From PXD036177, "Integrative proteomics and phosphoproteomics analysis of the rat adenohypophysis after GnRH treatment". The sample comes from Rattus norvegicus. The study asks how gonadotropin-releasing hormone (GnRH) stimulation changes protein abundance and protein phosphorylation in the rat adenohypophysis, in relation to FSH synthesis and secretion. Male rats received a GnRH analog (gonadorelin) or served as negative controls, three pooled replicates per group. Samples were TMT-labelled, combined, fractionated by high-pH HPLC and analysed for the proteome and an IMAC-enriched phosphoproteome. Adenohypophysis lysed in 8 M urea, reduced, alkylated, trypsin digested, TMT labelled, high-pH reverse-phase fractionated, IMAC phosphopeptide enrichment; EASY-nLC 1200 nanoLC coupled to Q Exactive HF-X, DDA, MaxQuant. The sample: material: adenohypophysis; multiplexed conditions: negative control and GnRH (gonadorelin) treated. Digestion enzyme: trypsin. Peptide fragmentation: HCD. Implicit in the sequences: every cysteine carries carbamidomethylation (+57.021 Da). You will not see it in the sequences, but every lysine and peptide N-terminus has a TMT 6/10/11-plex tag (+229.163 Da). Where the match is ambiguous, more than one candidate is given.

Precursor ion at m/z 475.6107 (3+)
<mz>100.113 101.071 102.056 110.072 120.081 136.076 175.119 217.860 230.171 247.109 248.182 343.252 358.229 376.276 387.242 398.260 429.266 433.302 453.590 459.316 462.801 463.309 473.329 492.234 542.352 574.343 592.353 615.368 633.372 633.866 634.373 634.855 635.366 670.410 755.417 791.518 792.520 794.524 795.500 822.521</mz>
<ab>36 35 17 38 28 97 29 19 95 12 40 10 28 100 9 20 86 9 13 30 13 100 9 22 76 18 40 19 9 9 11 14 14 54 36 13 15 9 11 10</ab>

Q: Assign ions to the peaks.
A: 101.071 (Q immonium), 102.056 (E immonium), 136.076 (Y immonium), 230.171 (tag ion), 358.229 (b1), 376.276 (y1), 429.266 (b2), 463.309 (y2), 542.352 (b3), 574.343 (y3-H2O), 592.353 (y3), 670.410 (b4), 755.417 (y4)

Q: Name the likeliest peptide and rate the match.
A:
* QALQYESK | 99%

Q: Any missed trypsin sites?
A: No.

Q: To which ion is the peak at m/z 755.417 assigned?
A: m/z 755.417 is y4: the last 4 residues (YESK), charge 1+.